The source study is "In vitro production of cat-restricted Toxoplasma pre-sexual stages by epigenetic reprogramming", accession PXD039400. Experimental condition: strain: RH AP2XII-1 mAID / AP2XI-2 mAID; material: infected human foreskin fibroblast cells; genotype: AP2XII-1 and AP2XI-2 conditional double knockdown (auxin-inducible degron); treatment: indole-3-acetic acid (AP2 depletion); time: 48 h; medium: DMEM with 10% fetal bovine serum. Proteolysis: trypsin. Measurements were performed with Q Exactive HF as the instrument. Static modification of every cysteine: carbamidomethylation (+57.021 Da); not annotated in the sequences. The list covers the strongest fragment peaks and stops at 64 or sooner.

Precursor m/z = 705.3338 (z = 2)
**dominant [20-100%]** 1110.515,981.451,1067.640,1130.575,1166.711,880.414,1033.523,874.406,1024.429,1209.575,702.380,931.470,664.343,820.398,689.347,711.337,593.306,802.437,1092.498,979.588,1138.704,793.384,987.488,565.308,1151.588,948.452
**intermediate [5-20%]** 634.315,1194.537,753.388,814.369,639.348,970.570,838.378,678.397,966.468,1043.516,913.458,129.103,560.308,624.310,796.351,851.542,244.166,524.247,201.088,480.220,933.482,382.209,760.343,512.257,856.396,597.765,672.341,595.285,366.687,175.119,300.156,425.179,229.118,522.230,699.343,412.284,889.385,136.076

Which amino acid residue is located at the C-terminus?
R = arginine.

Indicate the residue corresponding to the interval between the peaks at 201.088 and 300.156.
Delta = 99.068; match: valine (V) (residue mass 99.068).

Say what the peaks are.
mz,ion
175.12,y1 +R
664.34,y6
793.38,y7 +E
880.41,y8 +S
1110.52,y10 +ET
1209.58,y11 +V
201.09,b2 +AE
300.16,b3 +V
1092.50,y10-H2O

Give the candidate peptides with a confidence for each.
AEVETSEGGLFDR, probability 0.99

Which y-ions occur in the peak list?
y1, y6, y7, y8, y10 and y11.